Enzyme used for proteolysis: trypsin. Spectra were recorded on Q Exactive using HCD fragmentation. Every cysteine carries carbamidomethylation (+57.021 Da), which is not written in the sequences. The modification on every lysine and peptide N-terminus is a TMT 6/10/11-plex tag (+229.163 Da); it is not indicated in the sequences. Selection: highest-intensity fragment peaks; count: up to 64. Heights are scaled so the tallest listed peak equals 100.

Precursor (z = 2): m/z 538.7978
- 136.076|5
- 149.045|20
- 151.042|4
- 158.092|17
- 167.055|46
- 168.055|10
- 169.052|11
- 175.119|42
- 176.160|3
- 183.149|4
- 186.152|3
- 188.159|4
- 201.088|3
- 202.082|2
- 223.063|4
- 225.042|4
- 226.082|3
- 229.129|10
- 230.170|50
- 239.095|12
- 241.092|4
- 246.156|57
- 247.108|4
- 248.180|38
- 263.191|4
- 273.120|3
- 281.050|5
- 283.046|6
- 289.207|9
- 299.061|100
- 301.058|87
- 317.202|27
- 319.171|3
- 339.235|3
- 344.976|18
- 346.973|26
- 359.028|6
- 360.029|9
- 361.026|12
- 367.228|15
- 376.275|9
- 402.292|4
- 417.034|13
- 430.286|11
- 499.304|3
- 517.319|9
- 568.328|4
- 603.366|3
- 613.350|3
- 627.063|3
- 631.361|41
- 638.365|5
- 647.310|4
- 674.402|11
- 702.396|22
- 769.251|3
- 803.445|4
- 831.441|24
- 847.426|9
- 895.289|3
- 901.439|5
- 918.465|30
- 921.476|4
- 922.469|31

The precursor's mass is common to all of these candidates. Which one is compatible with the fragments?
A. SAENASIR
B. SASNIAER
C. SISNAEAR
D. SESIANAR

C - SISNAEAR. For the b and y ions, the match counts are 2 for A, 3 for B, 9 for C and 5 for D.

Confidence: 0.99
Annotated peaks: 175.119 (y1), 246.156 (y2), 647.310 (y6), 317.202 (b1), 430.286 (b2), 517.319 (b3), 631.361 (b4), 702.396 (b5), 831.441 (b6), 158.092 (y1-NH3), 229.129 (y2-NH3), 499.304 (b3-H2O), 613.350 (b4-H2O), 289.207 (a1), 402.292 (a2), 603.366 (a4), 674.402 (a5), 803.445 (a6), 273.120 (int SNA), 230.170 (tag ion)